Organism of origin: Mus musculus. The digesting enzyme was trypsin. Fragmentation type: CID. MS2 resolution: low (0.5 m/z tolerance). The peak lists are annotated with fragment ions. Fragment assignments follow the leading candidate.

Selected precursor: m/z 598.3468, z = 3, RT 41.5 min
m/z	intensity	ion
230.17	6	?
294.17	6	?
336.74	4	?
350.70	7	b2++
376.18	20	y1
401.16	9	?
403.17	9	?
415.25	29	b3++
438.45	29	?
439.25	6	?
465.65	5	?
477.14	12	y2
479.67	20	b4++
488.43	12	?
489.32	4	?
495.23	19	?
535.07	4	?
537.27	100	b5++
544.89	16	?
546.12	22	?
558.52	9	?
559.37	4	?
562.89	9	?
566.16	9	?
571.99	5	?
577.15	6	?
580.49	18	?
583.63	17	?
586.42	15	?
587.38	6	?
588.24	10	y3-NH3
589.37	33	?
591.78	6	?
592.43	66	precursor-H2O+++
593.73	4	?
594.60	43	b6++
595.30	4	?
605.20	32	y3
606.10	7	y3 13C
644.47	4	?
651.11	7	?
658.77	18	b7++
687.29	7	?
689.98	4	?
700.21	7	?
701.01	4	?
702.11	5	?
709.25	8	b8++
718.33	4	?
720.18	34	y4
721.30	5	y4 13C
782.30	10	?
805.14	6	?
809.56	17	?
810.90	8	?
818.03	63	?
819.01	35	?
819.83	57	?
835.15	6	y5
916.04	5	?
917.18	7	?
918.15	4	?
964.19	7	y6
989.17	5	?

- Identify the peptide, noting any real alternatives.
  [+229.1629]-K[+229.1629]LEEDDQTK[+229.1629]
Assignment confidence: almost certain
Competing matches: none

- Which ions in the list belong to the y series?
  y1, y2, y3, y4, y5 and y6.

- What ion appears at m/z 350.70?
  The m/z 350.70 peak is b2++, meaning the first 2 residues (KL), charge 2+.